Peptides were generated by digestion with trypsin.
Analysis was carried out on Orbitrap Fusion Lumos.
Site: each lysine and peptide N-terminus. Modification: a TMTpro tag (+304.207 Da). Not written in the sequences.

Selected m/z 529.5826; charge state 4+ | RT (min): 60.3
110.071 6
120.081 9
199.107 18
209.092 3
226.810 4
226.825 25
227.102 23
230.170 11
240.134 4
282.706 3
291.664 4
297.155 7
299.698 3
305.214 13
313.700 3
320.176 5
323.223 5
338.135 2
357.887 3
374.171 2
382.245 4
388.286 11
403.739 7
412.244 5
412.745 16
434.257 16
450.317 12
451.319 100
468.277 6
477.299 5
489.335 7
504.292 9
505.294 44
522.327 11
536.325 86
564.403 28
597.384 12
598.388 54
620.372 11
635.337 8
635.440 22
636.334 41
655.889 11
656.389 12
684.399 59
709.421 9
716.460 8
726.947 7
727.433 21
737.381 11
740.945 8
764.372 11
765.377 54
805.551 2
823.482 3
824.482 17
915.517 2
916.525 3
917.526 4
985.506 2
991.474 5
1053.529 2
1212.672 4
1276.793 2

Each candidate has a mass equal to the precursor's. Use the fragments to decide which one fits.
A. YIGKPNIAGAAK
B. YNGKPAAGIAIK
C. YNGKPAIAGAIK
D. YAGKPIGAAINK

B, namely YNGKPAAGIAIK. Compare the matched b and y ions: 2 for A, 11 for B, 8 for C and 2 for D.

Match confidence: 0.99
Peak labels: {"int PAA": 240.134, "y2^2": 282.706, "int PAAG": 297.155, "cleaved tag": 305.214, "y1": 451.319, "b1": 468.277, "b4^2": 536.325, "y2": 564.403, "b6^2": 620.372, "y3": 635.440, "b7^2": 655.889, "b7^2+i": 656.389, "b8^2": 684.399, "b9^2": 740.945, "y5": 805.551, "b11-NH3^2": 824.482}